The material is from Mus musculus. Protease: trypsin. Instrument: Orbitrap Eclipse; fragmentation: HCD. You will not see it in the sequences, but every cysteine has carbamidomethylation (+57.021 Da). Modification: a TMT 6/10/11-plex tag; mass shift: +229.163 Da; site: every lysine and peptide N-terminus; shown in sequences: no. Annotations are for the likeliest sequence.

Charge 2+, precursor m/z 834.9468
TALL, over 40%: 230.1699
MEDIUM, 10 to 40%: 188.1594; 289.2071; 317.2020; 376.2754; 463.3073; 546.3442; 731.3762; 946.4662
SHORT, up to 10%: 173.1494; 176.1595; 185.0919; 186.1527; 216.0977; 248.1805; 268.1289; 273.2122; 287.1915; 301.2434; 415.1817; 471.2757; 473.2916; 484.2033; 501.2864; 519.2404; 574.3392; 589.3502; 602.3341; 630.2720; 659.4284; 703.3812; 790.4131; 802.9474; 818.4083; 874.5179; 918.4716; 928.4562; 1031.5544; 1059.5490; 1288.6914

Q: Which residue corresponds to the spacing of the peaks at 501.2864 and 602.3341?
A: The interval measures 101.0477 and matches threonine (T), residue mass 101.0477.

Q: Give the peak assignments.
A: 376.2754 = y1+ +K, 463.3073 = y2+ +S, 317.2020 = b1+ +S, 501.2864 = b3+ +PS, 602.3341 = b4+ +T, 731.3762 = b5+ +E, 818.4083 = b6+ +S, 946.4662 = b7+ +Q, 1059.5490 = b8+ +L, 546.3442 = y3-CH4SO+, 659.4284 = y4-CH4SO+, 874.5179 = y6-CH4SO+, 1288.6914 = y10-CH4SO+, 928.4562 = b7-H2O+, 289.2071 = a1+, 473.2916 = a3+, 574.3392 = a4+, 703.3812 = a5+, 790.4131 = a6+, 918.4716 = a7+, 1031.5544 = a8+, 802.9474 = precursor-CH4SO++, 415.1817 = int(PSTE), 630.2720 = int(PSTESQ), 230.1699 = tag ion

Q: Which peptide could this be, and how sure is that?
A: SPSTESQLM[Oxidation]SK (99%)

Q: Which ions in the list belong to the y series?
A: y1 and y2.

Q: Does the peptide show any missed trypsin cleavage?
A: Zero.

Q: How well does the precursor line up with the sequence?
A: We calculate m/z 834.9476, so the error is -0.9 ppm.